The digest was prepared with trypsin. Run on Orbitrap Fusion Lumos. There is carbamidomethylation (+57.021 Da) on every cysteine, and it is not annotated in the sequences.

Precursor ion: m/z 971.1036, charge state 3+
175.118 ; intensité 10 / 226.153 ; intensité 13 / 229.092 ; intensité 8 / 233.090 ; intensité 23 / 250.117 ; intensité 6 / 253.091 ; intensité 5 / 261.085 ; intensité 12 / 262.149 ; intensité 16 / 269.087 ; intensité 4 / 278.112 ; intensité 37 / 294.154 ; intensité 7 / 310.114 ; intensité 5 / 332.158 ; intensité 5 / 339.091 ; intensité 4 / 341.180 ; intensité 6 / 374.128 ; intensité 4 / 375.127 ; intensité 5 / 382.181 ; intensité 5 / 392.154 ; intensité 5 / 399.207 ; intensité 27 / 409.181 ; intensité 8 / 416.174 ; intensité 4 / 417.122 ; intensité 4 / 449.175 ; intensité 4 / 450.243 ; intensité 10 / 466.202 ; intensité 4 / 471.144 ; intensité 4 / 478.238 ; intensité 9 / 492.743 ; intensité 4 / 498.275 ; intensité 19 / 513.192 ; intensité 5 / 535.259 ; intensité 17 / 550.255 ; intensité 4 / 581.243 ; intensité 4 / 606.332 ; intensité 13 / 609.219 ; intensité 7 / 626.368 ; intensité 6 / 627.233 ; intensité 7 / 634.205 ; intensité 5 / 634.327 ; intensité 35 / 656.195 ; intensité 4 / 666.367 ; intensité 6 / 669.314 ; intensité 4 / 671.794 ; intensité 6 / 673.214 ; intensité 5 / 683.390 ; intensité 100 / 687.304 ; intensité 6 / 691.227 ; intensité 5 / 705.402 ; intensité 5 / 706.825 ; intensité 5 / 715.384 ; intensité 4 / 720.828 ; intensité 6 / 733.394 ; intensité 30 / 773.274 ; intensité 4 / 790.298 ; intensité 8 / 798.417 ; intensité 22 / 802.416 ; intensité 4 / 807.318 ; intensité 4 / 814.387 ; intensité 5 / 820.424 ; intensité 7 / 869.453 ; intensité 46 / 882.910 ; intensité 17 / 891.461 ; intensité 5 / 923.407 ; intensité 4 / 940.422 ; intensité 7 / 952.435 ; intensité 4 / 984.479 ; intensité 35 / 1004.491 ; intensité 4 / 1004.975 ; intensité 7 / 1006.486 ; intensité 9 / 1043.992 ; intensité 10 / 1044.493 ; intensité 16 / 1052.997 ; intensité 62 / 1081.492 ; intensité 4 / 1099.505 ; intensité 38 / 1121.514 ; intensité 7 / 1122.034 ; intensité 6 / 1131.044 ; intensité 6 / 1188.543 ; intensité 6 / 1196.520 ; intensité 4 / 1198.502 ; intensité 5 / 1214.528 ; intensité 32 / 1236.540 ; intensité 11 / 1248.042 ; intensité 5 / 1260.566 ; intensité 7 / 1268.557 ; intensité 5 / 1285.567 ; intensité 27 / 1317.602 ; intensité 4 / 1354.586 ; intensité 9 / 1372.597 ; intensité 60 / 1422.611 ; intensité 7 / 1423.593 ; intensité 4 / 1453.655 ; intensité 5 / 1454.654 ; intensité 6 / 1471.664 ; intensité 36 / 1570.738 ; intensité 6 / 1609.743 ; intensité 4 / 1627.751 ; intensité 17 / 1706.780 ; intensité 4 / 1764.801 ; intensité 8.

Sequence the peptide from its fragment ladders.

Precursor neutral mass is 2910.289 Da (m/z 971.1036, charge state 3+).

y series, C-terminal end first, starting from the mass of water plus a proton (19.018):
y1 175.118: +156.100 = R
y2 262.149: +87.031 = S
y3 399.207: +137.058 = H
y4 498.275: +99.068 = V
y5 626.368: +128.093 = K
y6 683.390: +57.022 = G
y7 798.417: +115.027 = D
y8 869.453: +71.036 = A
y9 984.479: +115.026 = D
y10 1099.505: +115.026 = D
y11 1214.528: +115.023 = D
y12 1285.567: +71.039 = A
y13 1372.597: +87.030 = S
y14 1471.664: +99.067 = V
y15 1570.738: +99.074 = V
y16 1627.751: +57.013 = G
y17 1764.801: +137.050 = H
The whole peptide (MH+) lies 1146.50 above the last y ion, matching a gap, not read here

Reading the b ions from the N-terminus, with a proton (1.007) as the start:
b2 278.112: +277.105 = a gap that could be N + Y
b3 392.154: +114.042 = N
b4 449.175: +57.021 = G
b? 807.318: +358.143 = a gap, not read here

Between the cleavages of b 807.318 and y 1764.801, by the precursor mass: 340.18 = a gap, not read here

So far the sequence reads [277.105 Da]NG[358.143 Da][340.18 Da]HGVVSADDDADGKVHSR, with masses in place of the unread parts.

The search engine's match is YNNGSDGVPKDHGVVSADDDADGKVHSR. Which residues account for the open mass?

277.105 = YN (calculated 277.106)
358.143 = SDGV (calculated 358.149)
340.18 = PKD (calculated 340.175)
Peptide mass: 2910.313 Da (calculated).

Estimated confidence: firm
Fragment annotation:
175.118  y1
262.149  y2
399.207  y3
498.275  y4
626.368  y5
683.390  y6
798.417  y7
869.453  y8
984.479  y9
492.743  y9++
1099.505  y10
550.255  y10++
1214.528  y11
1285.567  y12
1372.597  y13
1471.664  y14
1570.738  y15
1627.751  y16
814.387  y16++
1764.801  y17
882.910  y17++
940.422  y18++
1052.997  y20++
1131.044  y22++
1188.543  y23++
1317.602  y26++
278.112  b2
392.154  b3
449.175  b4
807.318  b8
720.828  b14++
382.181  y3-NH3
666.367  y6-NH3
1081.492  y10-H2O
1196.520  y11-H2O
1354.586  y13-H2O
1453.655  y14-H2O
1454.654  y14-NH3
1043.992  y20-H2O++
1044.493  y20-NH3++
1122.034  y22-H2O++
261.085  b2-NH3
375.127  b3-NH3
634.205  b6-NH3
691.227  b7-NH3
790.298  b8-NH3
1198.502  b24-H2O++
1248.042  b25-H2O++
250.117  a2
226.153  int PK
229.092  int NN
253.091  int DH
294.154  int HGV
310.114  int DHG
341.180  int PKD
374.128  int NGSD
409.181  int DHGV
417.122  int ADDD
478.238  int PKDH
535.259  int PKDHG
634.327  int PKDHGV